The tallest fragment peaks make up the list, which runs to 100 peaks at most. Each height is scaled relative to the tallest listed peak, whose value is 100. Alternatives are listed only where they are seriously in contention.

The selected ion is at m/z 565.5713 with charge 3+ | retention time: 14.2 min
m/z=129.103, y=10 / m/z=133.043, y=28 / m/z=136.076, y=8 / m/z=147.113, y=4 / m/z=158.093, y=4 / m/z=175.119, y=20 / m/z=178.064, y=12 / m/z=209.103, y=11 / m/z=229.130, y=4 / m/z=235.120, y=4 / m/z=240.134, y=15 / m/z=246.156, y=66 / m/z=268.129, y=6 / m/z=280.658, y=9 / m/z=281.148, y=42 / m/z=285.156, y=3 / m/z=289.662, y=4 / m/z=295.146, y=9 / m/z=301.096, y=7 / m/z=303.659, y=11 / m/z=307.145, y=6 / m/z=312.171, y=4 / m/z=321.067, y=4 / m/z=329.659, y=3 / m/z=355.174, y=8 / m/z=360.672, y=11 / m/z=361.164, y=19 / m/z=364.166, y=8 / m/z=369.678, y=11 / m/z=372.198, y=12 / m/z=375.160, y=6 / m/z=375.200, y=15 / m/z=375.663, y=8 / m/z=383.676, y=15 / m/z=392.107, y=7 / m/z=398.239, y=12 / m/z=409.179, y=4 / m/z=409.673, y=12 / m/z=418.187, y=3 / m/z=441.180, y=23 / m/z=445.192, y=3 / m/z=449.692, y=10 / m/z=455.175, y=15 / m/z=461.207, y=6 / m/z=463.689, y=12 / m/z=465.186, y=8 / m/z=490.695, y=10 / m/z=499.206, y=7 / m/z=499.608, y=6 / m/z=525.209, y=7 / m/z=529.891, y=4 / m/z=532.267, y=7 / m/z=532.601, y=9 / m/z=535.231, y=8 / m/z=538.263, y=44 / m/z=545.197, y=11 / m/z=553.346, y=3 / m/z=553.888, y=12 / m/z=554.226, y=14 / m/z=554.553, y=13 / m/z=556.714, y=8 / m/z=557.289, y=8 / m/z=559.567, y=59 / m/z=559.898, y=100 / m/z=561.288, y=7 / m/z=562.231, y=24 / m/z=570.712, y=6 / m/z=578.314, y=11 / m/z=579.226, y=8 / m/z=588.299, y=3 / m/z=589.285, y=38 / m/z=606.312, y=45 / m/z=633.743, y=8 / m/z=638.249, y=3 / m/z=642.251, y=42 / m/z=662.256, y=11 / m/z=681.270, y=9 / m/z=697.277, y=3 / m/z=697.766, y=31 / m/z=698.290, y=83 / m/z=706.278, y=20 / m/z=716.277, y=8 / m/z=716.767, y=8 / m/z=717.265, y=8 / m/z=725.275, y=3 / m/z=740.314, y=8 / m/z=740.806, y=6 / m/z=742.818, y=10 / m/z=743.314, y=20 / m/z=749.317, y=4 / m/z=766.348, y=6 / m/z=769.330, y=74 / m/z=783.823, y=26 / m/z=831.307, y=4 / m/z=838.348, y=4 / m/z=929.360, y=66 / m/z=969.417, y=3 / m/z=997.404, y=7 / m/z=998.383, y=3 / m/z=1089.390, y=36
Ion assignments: {"175.12": "y1+ +R", "246.16": "y2+ +A", "375.20": "y3+ +E", "538.26": "y4+ +Y", "698.29": "y5+ +C[+57.0215]", "769.33": "y6+ +A", "929.36": "y7+ +C[+57.0215]", "465.19": "y7++", "1089.39": "y8+ +C[+57.0215]", "545.20": "y8++", "662.26": "y10++ +PH", "740.31": "y11++ +R", "783.82": "y12++ +S", "372.20": "b3+ +QSR", "606.31": "b5+ +PH", "303.66": "b5++", "766.35": "b6+ +C[+57.0215]", "383.68": "b6++", "463.69": "b7++ +C[+57.0215]", "997.40": "b8+ +A", "499.21": "b8++", "579.23": "b9++ +C[+57.0215]", "725.28": "b11++ +YE", "158.09": "y1-NH3+", "229.13": "y2-NH3+", "681.27": "y5-NH3+", "355.17": "b3-NH3+", "588.30": "b5-H2O+", "589.29": "b5-NH3+", "295.15": "b5-NH3++", "749.32": "b6-NH3+", "375.16": "b6-NH3++", "455.18": "b7-NH3++", "490.70": "b8-NH3++", "570.71": "b9-NH3++", "716.28": "b11-H2O++", "716.77": "b11-NH3++", "578.31": "a5+", "969.42": "a8+", "559.57": "parent-H2O+++", "559.90": "parent-NH3+++", "235.12": "internal-PH", "321.07": "internal-C[+57.0215]C[+57.0215]", "392.11": "internal-C[+57.0215]C[+57.0215]A", "133.04": "immonium C(cam)", "136.08": "immonium Y", "717.27": "b11-NH3++ isotope"}
Peptide: QSRPHC[+57.0215]C[+57.0215]AC[+57.0215]YEAR [0.99]
Modified residues: carbamidomethylation on C6, carbamidomethylation on C7 and carbamidomethylation on C9
Chemical formula: C66H103N25O22S3
Calculated monoisotopic mass: 1693.6872 Da
Error: +2.9 ppm
Intensity explained: 64%
Bond coverage: 11 of 12
Protein: Prickle planar cell polarity protein 3 (PRICKLE3, O43900)
Protein positions: 294-306
Taxon: Homo sapiens
Measured neutral mass: 1693.692 Da

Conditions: The biological material was derived from Homo sapiens. The sample: strain: U2OS; treatment: hydroxyurea; time: 2 h; extract: His10-SUMO-2 conjugate purification (denaturing). Peptides were generated by digestion with trypsin. Precursors were fragmented using HCD.